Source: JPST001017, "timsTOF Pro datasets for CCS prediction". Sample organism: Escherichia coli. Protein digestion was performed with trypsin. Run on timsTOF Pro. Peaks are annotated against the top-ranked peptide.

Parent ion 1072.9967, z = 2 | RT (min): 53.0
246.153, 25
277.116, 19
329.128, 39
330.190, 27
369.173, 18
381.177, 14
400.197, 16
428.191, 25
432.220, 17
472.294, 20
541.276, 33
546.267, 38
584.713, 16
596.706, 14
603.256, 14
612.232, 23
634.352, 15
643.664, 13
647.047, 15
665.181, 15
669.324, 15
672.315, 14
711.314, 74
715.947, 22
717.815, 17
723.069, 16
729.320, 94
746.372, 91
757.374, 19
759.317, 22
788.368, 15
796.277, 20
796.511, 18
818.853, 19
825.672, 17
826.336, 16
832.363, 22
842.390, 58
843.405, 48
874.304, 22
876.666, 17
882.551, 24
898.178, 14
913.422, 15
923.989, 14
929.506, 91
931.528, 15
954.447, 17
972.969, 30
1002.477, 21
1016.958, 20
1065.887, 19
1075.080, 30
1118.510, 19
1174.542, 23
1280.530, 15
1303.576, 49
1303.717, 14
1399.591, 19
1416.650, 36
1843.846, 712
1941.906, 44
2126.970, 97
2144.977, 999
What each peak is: 246.153 -> y_2 | 432.220 -> y_4 | 546.267 -> y_5 | 746.372 -> y_7 | 1002.477 -> y_9 | 1174.542 -> y_11 | 1303.576 -> y_12 | 1416.650 -> y_13 | 1843.846 -> y_17 | 729.320 -> b_7 | 842.390 -> b_8 | 1399.591 -> b_13 | 913.422 -> y_17-H2O++ | 381.177 -> b_4-H2O | 612.232 -> b_6-H2O | 711.314 -> b_7-H2O | 2144.977 -> p | 329.128 -> internal PC(+57.02)A | 428.191 -> internal VPC(+57.02)A | 541.276 -> internal PC(+57.02)AVI
Sequences that fit:
- DSVPC(+57.02)AVIEGDQQTVNDAAR [probable, 90%]
Molecular formula: C86H141N27O35S
Theoretical neutral mass: 2143.9804 Da
Explained intensity: 71%
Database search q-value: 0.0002
Order not fixed by the main ion series: D1-V3, P4-V7, G10-D11, T14-V15, D17-A18, A19-R20